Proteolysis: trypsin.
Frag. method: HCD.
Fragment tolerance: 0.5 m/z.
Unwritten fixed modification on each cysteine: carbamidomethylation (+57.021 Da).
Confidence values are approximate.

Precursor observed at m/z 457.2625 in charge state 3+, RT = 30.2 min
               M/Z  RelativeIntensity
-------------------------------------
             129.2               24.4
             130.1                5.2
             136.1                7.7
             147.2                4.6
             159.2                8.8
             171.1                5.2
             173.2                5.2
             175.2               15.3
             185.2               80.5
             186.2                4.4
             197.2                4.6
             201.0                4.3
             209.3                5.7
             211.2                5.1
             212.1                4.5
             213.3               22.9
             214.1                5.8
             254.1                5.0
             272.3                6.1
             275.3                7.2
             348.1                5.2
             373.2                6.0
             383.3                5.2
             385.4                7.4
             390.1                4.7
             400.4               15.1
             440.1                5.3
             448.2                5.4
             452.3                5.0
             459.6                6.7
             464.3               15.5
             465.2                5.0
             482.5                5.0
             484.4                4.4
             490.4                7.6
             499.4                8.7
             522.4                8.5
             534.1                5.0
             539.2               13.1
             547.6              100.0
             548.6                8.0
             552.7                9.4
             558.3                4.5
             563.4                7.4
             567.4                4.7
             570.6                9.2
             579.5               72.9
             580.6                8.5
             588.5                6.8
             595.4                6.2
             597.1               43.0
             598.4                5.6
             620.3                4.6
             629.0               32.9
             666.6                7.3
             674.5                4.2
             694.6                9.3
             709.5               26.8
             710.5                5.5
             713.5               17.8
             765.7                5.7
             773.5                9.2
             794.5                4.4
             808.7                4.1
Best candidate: LVNNRPIVAAM[Oxidation]R
Reliability: 0.99
Alternatives: n/a
Modified residues: oxidation on M11 | Chemical formula: C58H104N20O16S | Mass error: -0.2 ppm | Intensity explained: 36% | Bond coverage: 8 of 11 | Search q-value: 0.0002 | From protein: DNA-directed RNA polymerase subunit beta (rpoB, Q9RVV9) | Location: 401-412 | Taxon: Deinococcus radiodurans | Order taken from the database: N4-R5, A9-M11
Annotated peaks:
y1+: 175.2
a2+: 185.2
b2+: 213.3
y4+: 464.3
y4+ isotope: 465.2
y9++: 522.4
y5+: 563.4
y10++: 579.5
b11++: 598.4
y11++: 629.0
b6+: 694.6
y7+: 773.5